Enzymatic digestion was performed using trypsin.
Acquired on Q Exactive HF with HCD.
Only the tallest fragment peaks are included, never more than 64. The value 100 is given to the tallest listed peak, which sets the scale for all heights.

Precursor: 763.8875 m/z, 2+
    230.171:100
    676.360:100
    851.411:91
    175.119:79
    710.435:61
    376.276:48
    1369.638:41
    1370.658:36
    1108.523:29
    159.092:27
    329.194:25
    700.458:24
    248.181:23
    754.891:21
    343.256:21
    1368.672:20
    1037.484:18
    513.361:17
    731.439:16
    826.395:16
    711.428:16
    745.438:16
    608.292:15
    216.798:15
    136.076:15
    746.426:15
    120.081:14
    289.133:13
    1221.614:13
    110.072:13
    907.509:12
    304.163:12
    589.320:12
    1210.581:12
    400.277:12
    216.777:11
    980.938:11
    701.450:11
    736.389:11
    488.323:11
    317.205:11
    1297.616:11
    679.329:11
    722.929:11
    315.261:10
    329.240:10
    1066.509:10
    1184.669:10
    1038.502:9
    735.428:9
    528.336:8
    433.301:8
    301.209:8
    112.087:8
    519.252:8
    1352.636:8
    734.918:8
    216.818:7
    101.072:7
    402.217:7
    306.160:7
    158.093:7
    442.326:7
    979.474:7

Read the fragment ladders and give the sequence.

The precursor is at m/z 763.8875, its charge is 2+, and its neutral mass is 1525.760 Da.

y series, read from the C-terminus, starting from water plus a proton (19.018):
y1 175.119: +156.101 = R
y2 306.160: +131.041 = M
y ion 676.360: +370.200 = a gap, not read here
y ion 1066.509: +390.149 = a gap, not read here
y ion 1210.581: +144.072 = a gap consistent with G + S
Subtracting the last y ion from MH+: 316.19 = S with the terminal +229.16

Take a proton (1.007) as the start and read the b series from the N-terminus:
b1 317.205: +316.198 = S with the terminal +229.16
b ion 589.320: +272.115 = a gap, not read here
b ion 736.389: +147.069 = F
b ion 851.411: +115.022 = D
b ion 1037.484: +186.073 = W
b ion 1108.523: +71.039 = A
b ion 1221.614: +113.091 = L/I
b ion 1352.636: +131.022 = M
Between the last b ion and the whole peptide (MH+ - H2O): 156.12 = R

Given the precursor mass, the b ion at 589.320 and the y ion at 1066.509 break bonds that are 128.05 apart: Q

What the steps support is (tmt)-S<144.072>QFDWALMR; they leave the rest open. Mass does not tell L from I, so L stands for either.

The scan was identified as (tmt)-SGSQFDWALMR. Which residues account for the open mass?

144.072 Da is GS, whose residues add up to 144.053.
Peptide mass: 1525.755 Da (calculated).

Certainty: 0.99
Interpreted peaks: immonium Q 101.072, immonium R-NH3 112.087, immonium F 120.081, y1-NH3 158.093, immonium W 159.092, y1 175.119, whole tag 230.171, y2-NH3 289.133, y2 306.160, b1 317.205, y3-NH3 402.217, b4 589.320, y5 676.360, b5 736.389, precursor-H2O²⁺ 754.891, b6 851.411, b7 1037.484, y8 1066.509, b8 1108.523, y10 1210.581, b9 1221.614, b10 1352.636